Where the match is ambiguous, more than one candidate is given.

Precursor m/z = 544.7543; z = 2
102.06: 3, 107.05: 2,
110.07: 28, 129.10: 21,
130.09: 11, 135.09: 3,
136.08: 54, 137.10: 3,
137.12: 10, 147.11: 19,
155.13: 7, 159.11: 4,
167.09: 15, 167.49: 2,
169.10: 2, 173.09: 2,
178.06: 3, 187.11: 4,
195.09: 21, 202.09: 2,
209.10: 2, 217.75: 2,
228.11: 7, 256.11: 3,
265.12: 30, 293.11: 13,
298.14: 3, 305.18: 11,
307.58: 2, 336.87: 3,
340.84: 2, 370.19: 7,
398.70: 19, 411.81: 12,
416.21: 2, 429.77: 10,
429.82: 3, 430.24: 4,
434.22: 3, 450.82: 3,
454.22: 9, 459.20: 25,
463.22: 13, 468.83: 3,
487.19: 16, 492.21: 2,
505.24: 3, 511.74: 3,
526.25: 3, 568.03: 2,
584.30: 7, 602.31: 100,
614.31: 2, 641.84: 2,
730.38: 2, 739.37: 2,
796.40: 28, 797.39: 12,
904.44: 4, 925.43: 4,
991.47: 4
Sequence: YEGHPAEGTK, probability 99%
Theoretical neutral mass: 1087.4934 Da | Matched intensity: 77% | Cleavages seen: 7 of 9 | Protein: YLP motif-containing protein 1 (YLPM1, P49750) | Location: 797-806 | Organism: Homo sapiens | Observed mass: 1087.494 Da
Assigned peaks: 102.06 imm. E | 110.07 imm. H | 129.10 y1-H2O | 130.09 y1-NH3 | 136.08 imm. Y | 147.11 y1 | 167.09 int. GH-CO | 169.10 int. PA | 195.09 int. GH | 265.12 a2 | 293.11 b2 | 298.14 int. PAE | 305.18 y3 | 370.19 y7++ | 398.70 y8++ | 416.21 y4-H2O | 434.22 y4 | 454.22 y9-H2O++ | 459.20 a4 | 463.22 y9++ | 487.19 b4 | 584.30 y6-H2O | 602.31 y6 | 739.37 y7 | 796.40 y8 | 925.43 y9

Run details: Derived from Homo sapiens. Conditions of this sample: material: formalin-fixed paraffin-embedded tumor tissue; clinical group: diffuse large B-cell lymphoma; mixed: patient tumor and super-SILAC cell line standard; extract: tryptic peptides, strong anion exchange fractionation. Digestion of the proteins employed trypsin. Fragment ions were generated by HCD.